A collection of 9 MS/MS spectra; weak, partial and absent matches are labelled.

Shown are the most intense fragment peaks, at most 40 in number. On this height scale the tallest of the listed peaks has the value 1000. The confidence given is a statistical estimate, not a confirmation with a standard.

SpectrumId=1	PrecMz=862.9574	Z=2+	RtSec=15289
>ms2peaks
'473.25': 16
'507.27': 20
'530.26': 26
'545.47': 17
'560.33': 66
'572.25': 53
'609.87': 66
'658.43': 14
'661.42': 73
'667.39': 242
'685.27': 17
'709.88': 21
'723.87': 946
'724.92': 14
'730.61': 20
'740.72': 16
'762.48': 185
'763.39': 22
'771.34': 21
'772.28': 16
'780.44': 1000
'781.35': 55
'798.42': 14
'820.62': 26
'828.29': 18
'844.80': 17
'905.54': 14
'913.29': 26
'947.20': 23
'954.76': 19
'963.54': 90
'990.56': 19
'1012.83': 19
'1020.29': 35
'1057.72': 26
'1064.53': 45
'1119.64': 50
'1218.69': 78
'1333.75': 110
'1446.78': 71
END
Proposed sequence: (tmt)-FGQVTPMEVDILF (0.99)
Error: -3.2 ppm; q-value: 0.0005; Measured neutral mass: 1723.900 Da; Peptide ends: one end was not made by the enzyme; Residues the ladder does not order: F1-V4, P6-M7, L12-F13
Assignments:
b4: 661.42
b5: 762.48
b5 iso1: 763.39
y8: 963.54
b7: 990.56
y9: 1064.53
b8: 1119.64
b9: 1218.69
b10: 1333.75
b11: 1446.78

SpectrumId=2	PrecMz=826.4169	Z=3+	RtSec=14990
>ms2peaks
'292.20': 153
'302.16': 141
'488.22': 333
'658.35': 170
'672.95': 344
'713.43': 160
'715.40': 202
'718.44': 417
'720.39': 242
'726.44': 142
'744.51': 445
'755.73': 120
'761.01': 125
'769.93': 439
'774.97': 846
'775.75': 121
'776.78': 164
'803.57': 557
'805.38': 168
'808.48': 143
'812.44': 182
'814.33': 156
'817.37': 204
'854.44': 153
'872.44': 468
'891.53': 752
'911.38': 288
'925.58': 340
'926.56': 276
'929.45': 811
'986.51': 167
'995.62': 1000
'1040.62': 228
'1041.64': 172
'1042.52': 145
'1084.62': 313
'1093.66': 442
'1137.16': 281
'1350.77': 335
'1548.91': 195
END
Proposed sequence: (tmt)-C(cam)IQIFPSSC(cam)LLGPEGTPVSW (0.90)
Error: -1.8 ppm; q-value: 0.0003; Measured neutral mass: 2476.229 Da; Peptide ends: one end was not made by the enzyme; Residues the ladder does not order: C1-I4, P6-L10, P13-T16, P17-V18
Assignments:
y2: 292.20
y4: 488.22
b10++: 718.44
b4-H2O: 726.44
b4: 744.51
b11++: 774.97
b12++: 803.57
y8-H2O: 854.44
y8: 872.44
b5: 891.53
y9-H2O: 911.38
y9: 929.45
b16-H2O++: 986.51
b16++: 995.62
b18-H2O++: 1084.62
b18++: 1093.66
b19++: 1137.16
b11: 1548.91

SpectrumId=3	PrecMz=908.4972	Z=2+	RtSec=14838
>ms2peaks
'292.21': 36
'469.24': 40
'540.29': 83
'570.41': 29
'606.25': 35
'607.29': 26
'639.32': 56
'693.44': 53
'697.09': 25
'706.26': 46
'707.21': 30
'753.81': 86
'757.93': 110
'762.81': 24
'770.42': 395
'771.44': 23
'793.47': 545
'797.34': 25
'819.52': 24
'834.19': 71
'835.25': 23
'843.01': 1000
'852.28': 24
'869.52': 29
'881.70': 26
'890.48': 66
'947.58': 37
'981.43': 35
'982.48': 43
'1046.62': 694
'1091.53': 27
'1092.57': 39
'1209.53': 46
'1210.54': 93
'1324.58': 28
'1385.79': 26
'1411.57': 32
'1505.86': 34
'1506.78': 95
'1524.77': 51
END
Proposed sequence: (tmt)-FIEAEQVPELEAVL (0.90)
Error: -3.9 ppm; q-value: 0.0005; Measured neutral mass: 1814.980 Da; Peptide ends: one end was not made by the enzyme; Residues the ladder does not order: F1-E5, P8-L10, E11-L14
Assignments:
y7: 770.42
y7 iso1: 771.44
b5: 819.52
y8: 869.52
b6: 947.58
b7: 1046.62
b10: 1385.79

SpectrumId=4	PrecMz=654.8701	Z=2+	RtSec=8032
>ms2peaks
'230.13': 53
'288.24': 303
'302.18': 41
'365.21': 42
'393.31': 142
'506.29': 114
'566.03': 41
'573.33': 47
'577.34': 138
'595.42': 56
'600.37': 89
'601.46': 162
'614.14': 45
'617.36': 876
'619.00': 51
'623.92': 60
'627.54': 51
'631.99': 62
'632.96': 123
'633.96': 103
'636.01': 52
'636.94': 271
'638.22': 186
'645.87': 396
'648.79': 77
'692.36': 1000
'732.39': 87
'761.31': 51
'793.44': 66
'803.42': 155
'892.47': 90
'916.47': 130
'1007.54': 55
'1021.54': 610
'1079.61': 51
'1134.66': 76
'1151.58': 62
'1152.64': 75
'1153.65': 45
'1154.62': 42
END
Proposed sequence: (tmt)-YIAN(deam)TVELR (0.99)
Error: -2.4 ppm; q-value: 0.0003; Measured neutral mass: 1307.726 Da; Residues the ladder does not order: none
Assignments:
y2: 288.24
a1: 365.21
b1: 393.31
b2: 506.29
b3: 577.34
y5-NH3: 600.37
y5: 617.36
precursor-H2O++: 645.87
b4: 692.36
y6: 732.39
b5: 793.44
y7: 803.42
b6: 892.47
y8: 916.47
b7: 1021.54
b8: 1134.66

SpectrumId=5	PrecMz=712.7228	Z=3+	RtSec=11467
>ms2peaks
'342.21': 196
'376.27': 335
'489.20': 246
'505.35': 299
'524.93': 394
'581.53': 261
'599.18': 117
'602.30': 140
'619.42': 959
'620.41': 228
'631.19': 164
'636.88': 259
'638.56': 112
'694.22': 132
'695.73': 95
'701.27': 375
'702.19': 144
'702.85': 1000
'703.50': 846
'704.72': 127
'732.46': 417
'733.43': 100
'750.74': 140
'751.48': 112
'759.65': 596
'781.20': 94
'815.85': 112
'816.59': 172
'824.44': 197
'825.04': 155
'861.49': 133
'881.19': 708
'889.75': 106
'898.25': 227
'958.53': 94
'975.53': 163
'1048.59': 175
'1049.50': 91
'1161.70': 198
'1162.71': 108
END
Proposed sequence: (tmt)-QLFSDK(succ)LNEINEK(tmt) (0.80)
Measured neutral mass: 2135.147 Da
Assignments:
y1: 376.27
y2: 505.35
b6++: 524.93
b7++: 581.53
y3: 619.42
y3 iso1: 620.41
b8++: 638.56
b9++: 702.85
y4: 732.46
y4 iso1: 733.43
b10++: 759.65
b11++: 816.59
y11-H2O++: 824.44
y5: 861.49
b12++: 881.19
y6-NH3: 958.53
y6: 975.53
b6: 1048.59
b6 iso1: 1049.50
b7: 1161.70
b7 iso1: 1162.71

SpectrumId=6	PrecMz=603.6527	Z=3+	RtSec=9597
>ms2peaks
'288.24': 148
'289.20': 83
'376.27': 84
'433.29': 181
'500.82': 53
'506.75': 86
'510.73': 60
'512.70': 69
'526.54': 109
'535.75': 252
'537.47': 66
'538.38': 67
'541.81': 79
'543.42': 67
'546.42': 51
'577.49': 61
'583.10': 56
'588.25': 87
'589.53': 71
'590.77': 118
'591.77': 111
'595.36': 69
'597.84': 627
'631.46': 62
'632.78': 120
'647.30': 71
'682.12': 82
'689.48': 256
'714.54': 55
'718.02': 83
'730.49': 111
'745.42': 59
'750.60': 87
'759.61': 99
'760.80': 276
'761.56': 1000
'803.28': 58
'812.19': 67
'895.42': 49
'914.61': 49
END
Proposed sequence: (tmt)-SLSNVIAHEISHSW (0.98)
Error: -3.2 ppm; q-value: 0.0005; Measured neutral mass: 1807.936 Da; Peptide ends: one end was not made by the enzyme; Residues the ladder does not order: S1-N4, I6-A7, I10-H12
Assignments:
b12+++: 506.75
b8++: 526.54
b13+++: 535.75
b9++: 590.77
precursor-H2O+++: 597.84
b4: 631.46
b11-H2O++ or y12-NH3++: 682.12
b5: 730.49
b12-H2O++: 750.60
b12++: 759.61
b13++: 803.28
y7: 895.42
b7: 914.61

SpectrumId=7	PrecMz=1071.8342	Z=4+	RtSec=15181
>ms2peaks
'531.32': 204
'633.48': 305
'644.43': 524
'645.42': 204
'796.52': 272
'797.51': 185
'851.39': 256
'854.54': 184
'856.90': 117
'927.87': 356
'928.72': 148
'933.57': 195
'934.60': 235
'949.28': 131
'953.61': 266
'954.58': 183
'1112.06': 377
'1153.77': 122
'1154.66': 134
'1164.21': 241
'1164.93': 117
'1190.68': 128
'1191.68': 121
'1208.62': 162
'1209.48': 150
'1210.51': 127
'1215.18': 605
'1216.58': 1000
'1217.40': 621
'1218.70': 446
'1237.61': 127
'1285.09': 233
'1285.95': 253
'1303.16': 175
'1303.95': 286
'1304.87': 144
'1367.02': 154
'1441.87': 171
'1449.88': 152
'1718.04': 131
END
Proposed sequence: (tmt)-EATIPIVN(deam)GLSDLYHPIQILADYLTLQEHYGSLK(tmt) (0.55); alternatively (tmt)-EATIPIVNGLSDLYHPIQILADYLTLQ(deam)EHYGSLK(tmt) (0.20); alternatively (tmt)-EATIPIVNGLSDLYHPIQ(deam)ILADYLTLQEHYGSLK(tmt) (0.10)
Measured neutral mass: 4283.308 Da
Assignments, assuming the first:
b3: 531.32
y4: 633.48
b4: 644.43
b4 iso1: 645.42
y5: 796.52
b6: 854.54
y20+++: 856.90
b15++: 927.87
y6: 933.57
y22+++: 949.28
b7: 953.61
b7 iso1: 954.58
y8: 1190.68
y8 iso1: 1191.68
y19++: 1216.58
y20++: 1285.09
y32+++: 1285.95
b22++: 1303.16

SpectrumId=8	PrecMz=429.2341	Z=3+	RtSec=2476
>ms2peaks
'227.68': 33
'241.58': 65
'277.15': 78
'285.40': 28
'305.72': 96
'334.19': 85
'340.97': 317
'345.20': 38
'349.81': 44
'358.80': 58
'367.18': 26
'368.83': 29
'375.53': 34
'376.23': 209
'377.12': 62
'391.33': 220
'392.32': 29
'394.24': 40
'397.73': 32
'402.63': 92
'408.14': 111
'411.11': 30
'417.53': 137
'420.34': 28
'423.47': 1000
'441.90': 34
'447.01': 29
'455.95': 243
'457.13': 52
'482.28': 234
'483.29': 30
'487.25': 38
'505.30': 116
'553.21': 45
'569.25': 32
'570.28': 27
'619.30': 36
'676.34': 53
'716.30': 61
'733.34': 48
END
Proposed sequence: (tmt)-DHAGGNEK(tmt) (0.99)
Error: -1.8 ppm; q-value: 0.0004; Measured neutral mass: 1284.680 Da; Peptide ends: one end was not made by the enzyme; Residues the ladder does not order: none
Assignments:
b2++: 241.58
b3++: 277.15
b4++: 305.72
b5++: 334.19
b1: 345.20
y5++: 367.18
y1: 376.23
y1 iso1: 377.12
b6++: 391.33
y6++: 402.63
precursor-H2O+++: 423.47
b7++: 455.95
b2: 482.28
b2 iso1: 483.29
y2-H2O: 487.25
y2: 505.30
b3: 553.21
y3: 619.30
y4: 676.34
y5: 733.34

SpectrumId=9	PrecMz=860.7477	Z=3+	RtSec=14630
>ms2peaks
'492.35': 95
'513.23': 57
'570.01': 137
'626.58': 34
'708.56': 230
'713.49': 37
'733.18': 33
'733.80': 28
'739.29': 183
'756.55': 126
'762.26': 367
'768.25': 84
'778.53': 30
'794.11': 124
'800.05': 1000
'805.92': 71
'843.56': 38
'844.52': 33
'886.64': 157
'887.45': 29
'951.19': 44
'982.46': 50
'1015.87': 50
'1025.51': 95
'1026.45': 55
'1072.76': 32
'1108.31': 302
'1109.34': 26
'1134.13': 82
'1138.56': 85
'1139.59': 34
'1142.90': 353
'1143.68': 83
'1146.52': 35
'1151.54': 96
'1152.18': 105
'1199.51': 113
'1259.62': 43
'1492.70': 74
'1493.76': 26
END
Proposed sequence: (tmt)-VYPDTGYINYDQLEENASLF (0.60)
Measured neutral mass: 2579.221 Da
Assignments:
b2: 492.35
b8++: 570.01
b10++: 708.56
b13++: 886.64
b14++: 951.19
b7: 1025.51
b7 iso1: 1026.45
b16++: 1072.76
b17++: 1108.31
b8: 1138.56
b8 iso1: 1139.59
b18-H2O++: 1142.90
b18++: 1151.54
b19-H2O++ or b19-NH3++: 1199.51

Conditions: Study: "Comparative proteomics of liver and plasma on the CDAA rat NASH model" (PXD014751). organism=Rattus norvegicus. Conditions of this sample: strain: Han Wistar (RjHan:WI); time: 12 weeks on diet; diet: CDAA and CSAA animals mixed in one TMT plex. Protease used: trypsin. Note that the data were acquired on Orbitrap Fusion Lumos with CID fragmentation. Low-resolution MS/MS; allow 0.5 m/z on fragment masses.